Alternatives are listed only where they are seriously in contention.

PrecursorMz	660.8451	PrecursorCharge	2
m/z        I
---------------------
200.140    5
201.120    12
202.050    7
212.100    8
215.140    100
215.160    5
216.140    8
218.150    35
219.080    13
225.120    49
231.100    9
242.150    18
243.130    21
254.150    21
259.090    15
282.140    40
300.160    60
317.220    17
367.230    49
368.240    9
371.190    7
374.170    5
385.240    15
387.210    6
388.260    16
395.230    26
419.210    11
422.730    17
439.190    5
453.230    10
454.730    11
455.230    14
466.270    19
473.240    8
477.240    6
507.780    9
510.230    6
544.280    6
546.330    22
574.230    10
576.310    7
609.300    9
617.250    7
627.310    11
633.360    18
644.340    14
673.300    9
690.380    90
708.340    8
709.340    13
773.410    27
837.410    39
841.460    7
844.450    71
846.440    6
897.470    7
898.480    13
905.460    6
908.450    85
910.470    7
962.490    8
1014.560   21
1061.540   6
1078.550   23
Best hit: EIGIAM(ox)GSGTAVAK
Posterior probability: 99%
Modified residues: oxidation on M6
Elemental formula: C55H97N15O20S
Precursor mass error: +0.1 ppm
Intensity explained: 68%
Backbone bonds with an ion: 10 of 13
Order taken from the database: E1-I2, G9-T10, A13-K14
Fragment ions: y2-H2O at 200.140 | y2-NH3 at 201.120 | a2 at 215.140 | y2 at 218.150 | internal AM(ox) at 219.080 | b2-H2O at 225.120 | internal GIA at 242.150 | b2 at 243.130 | b3-H2O at 282.140 | b3 at 300.160 | y3 at 317.220 | y9-CH4SO^2 at 387.210 | y4 at 388.260 | b4-H2O at 395.230 | y9^2 at 419.210 | y10-CH4SO^2 at 422.730 | y10^2 at 454.730 | b5-H2O at 466.270 | y6 at 546.330 | y7 at 633.360 | y8 at 690.380 | y9 at 837.410 | y10-CH4SO at 844.450 | y10 at 908.450 | y12-CH4SO at 1014.560 | y12-NH3 at 1061.540 | y12 at 1078.550

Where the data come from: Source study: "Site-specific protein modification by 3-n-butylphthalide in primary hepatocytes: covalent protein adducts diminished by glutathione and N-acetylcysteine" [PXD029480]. Sample species: Rattus norvegicus. The study compares the hepatotoxicity of 3-n-butylphthalide and its major metabolites in primary human and rat hepatocytes, and maps covalent protein adducts formed by the reactive metabolite 3-OH-NBP. It also tests whether glutathione or N-acetylcysteine reduces these adducts. The single deposited run appears to be a control sample from rat hepatocytes. The peptides come from proteins digested with trypsin. Instrument used: Q Exactive HF-X.